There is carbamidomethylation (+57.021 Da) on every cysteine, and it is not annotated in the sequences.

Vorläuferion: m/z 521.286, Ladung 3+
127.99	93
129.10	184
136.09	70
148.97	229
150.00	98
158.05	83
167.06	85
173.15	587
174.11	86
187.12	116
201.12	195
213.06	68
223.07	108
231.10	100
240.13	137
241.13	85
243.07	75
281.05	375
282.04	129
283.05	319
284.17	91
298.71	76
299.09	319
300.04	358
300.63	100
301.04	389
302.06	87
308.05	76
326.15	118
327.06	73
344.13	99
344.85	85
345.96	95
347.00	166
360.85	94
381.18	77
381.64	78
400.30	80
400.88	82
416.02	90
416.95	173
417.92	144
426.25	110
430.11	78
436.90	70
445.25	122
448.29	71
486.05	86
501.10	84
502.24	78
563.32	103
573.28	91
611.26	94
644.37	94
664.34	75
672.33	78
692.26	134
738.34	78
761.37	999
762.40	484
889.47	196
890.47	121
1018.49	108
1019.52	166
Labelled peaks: 563.32: y5; 664.34: y6; 761.37: y7; 381.64: y7++; 889.47: y8; 1018.49: y9; 738.34: y13++; 201.12: b2; 158.05: y1-NH3; 672.33: y12-H2O++; 173.15: a2; 445.25: y8++ or y4-NH3; 762.40: y7 13C; 890.47: y8 13C
Peptide: SIETIEKPTTSTVR - 0.98
Molecular formula: C66H116N18O25
Explained intensity: 34%
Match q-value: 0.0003
Measured neutral mass: 1560.836 Da

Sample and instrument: Sample organism: Trichodesmium erythraeum IMS101. Experimental condition: strain: IMS101. The sample was digested using trypsin. Which instrument? Orbitrap Fusion. Fragments were measured at unit resolution, so match them within 0.5 m/z.